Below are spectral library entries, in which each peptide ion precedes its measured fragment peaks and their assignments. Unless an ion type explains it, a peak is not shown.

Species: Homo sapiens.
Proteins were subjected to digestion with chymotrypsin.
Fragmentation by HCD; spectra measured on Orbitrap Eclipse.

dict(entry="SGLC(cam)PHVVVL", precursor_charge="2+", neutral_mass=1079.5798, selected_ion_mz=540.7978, mz=[132.102, 133.043, 145.061, 213.160, 231.170, 235.119, 237.134, 258.145, 326.647, 334.187, 336.203, 376.182, 425.716, 433.256, 435.269, 494.218, 532.324, 566.366, 652.287, 663.418, 723.360, 751.355, 822.427, 823.441, 850.422, 949.489], intensity=[44, 22, 12, 18, 44, 34, 17, 21, 9, 23, 11, 25, 10, 30, 10, 14, 22, 12, 31, 24, 22, 65, 14, 26, 100, 36], label=["y1", "imm. C(cam)", "b2", "y2-H2O", "y2", "internal PH", "internal HV", "b3", "b6++", "internal PHV", "internal HVV", "b7++", "b8++", "internal PHVV", "internal HVVV", "internal C(cam)PHV", "internal PHVVV", "y5", "b6", "y6", "a7", "b7", "a8", "y7", "b8", "b9"])
Assignment confidence: confident

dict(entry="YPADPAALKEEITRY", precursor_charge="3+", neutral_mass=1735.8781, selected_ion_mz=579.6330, mz=[136.075, 233.128, 240.135, 284.124, 439.232, 469.753, 523.252, 525.280, 552.313, 645.857, 681.359, 703.372, 738.891, 739.391, 787.416, 810.400, 938.495, 1051.574], intensity=[68, 14, 19, 35, 12, 12, 12, 39, 13, 100, 28, 32, 30, 35, 34, 55, 35, 16], label=["imm. Y", "a2", "internal PAA", "internal PAD", "y3", "y7++", "internal PADPAA", "y14+++", "y4", "y11++", "y5", "y12++", "y13++", "y13++ iso1", "y14++", "y6", "y7", "y8"])
Assignment confidence: confident

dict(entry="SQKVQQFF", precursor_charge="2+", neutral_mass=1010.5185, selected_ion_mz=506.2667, mz=[120.081, 166.086, 216.098, 228.135, 313.156, 425.254, 443.264, 484.291, 554.299, 571.324, 671.387, 682.361, 699.381, 796.444], intensity=[100, 41, 20, 8, 18, 9, 14, 6, 11, 13, 12, 8, 16, 11], label=["imm. F", "y1", "b2", "internal VQ", "y2", "b4-H2O", "b4", "internal QKVQ", "b5-NH3", "b5", "a6", "b6-NH3", "b6", "y6"])
Assignment confidence: confident

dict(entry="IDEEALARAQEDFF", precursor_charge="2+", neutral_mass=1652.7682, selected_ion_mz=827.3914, mz=[120.080, 166.086, 201.123, 229.118, 313.155, 374.120, 445.158, 558.247, 671.315, 898.478, 983.456, 1096.535, 1097.553, 1167.576, 1341.631], intensity=[100, 31, 31, 54, 27, 41, 32, 26, 39, 26, 49, 49, 61, 38, 96], label=["imm. F", "y1", "a2", "b2", "y2", "internal DEE", "internal DEEA", "b5", "b6", "b8", "y8", "y9", "b10", "y10", "b12"])
Assignment confidence: confident

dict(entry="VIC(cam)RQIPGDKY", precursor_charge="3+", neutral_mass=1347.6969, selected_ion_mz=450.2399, mz=[136.076, 185.165, 213.160, 270.109, 290.143, 310.177, 398.204, 445.199, 482.224, 529.292, 558.283, 579.278, 629.356, 657.352], intensity=[29, 94, 20, 60, 23, 32, 66, 46, 24, 45, 78, 100, 36, 78], label=["imm. Y", "a2", "b2", "internal PGD", "y5++", "y2", "internal PGDK", "internal C(cam)RQ", "y4", "b4", "internal IC(cam)RQ", "y5", "a5", "b5"])
Assignment confidence: confident